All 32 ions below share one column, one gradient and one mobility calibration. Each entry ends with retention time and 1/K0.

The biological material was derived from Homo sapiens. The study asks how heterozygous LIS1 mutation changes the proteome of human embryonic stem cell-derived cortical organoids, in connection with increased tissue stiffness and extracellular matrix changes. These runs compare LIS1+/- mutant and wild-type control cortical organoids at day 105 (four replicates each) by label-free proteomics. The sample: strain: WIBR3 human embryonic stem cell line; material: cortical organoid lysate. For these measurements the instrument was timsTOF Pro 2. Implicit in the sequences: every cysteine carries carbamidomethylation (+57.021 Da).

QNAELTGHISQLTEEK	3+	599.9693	35.2	0.810
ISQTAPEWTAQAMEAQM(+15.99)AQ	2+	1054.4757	54.7	1.157
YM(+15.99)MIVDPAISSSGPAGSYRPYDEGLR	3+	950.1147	59.9	0.944
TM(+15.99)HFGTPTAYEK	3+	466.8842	18.2	0.736
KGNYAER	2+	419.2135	3.1	0.731
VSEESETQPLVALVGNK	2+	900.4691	55.6	1.056
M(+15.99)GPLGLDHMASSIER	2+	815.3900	46.6	1.022
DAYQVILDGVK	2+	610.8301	58.1	0.885
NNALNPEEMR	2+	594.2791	23.7	0.874
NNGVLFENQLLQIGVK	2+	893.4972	72.5	1.069
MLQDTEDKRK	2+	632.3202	3.6	0.899
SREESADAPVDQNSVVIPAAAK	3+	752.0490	38.2	0.896
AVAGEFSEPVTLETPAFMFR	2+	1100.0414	81.2	1.171
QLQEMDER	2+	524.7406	12.1	0.833
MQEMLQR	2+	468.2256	16.6	0.782
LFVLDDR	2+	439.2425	44.2	0.765
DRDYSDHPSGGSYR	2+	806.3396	8.4	0.954
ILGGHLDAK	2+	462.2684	14.7	0.814
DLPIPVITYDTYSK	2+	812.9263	71.8	0.999
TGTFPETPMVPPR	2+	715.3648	47.5	0.944
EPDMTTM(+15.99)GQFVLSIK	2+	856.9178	76.4	1.062
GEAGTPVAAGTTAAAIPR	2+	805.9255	37.6	0.985
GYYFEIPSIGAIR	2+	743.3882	74.4	0.950
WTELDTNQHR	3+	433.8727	16.1	0.719
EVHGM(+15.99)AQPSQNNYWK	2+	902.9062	18.4	1.026
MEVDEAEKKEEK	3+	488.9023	7.1	0.747
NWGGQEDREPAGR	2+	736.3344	11.2	0.950
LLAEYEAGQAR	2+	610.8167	26.9	0.878
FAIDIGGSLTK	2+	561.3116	56.1	0.847
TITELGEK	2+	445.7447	16.3	0.761
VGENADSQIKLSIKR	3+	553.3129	26.6	0.803
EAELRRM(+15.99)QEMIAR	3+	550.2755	36.2	0.802